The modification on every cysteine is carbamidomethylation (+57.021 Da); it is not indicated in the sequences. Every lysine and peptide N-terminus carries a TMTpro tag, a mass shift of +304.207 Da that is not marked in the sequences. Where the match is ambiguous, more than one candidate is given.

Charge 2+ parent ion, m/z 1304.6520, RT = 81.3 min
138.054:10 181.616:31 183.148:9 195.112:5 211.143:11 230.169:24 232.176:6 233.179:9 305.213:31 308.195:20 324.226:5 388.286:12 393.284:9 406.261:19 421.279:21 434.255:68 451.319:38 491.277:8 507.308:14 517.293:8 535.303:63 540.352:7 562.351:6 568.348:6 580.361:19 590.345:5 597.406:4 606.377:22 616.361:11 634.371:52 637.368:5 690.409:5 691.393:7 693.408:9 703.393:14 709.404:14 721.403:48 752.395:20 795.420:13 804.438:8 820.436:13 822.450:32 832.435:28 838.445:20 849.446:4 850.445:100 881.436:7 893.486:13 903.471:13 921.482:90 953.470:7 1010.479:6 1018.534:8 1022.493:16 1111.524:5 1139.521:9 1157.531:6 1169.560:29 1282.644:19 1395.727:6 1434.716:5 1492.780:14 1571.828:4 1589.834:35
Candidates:
* ETVSEAPPLLFS[+79.9663]DEEEK | confident
Modifications: phosphorylation on S12 | Molecular formula: C100[13C]14H181N20[15N]4O42P | Mass error: +1.6 ppm
Peak assignments: 183.148: int PL-CO, 195.112: int PP, 211.143: int PL, 305.213: intact tag, 308.195: int PPL, 324.226: int PLL, 406.261: a1, 421.279: int PPLL, 434.255: b1, 451.319: y1, 507.308: a2, 517.293: b2-H2O, 535.303: b2, 562.351: y2-H2O, 568.348: int PPLLF, 580.361: y2, 606.377: a3, 616.361: b3-H2O, 634.371: b3, 691.393: y3-H2O, 693.408: a4, 703.393: b4-H2O, 709.404: y3, 721.403: b4, 795.420: y11-H3PO4++, 820.436: y4-H2O, 822.450: a5, 832.435: b5-H2O, 838.445: y4, 850.445: b5, 893.486: a6, 903.471: b6-H2O, 921.482: b6, 953.470: y5, 1018.534: b7, 1022.493: y6-H3PO4, 1169.560: y7-H3PO4, 1282.644: y8-H3PO4, 1395.727: y9-H3PO4, 1492.780: y10-H3PO4, 1589.834: y11-H3PO4

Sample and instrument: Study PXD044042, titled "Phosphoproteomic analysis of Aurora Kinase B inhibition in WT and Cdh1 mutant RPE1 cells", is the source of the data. The specimen is from Homo sapiens. Sample conditions: strain: RPE1; material: cells; tmt mix: wild type and Cdh1 mutant, barasertib and untreated. Digest: trypsin. Instrument: Orbitrap Eclipse (fragmentation by HCD).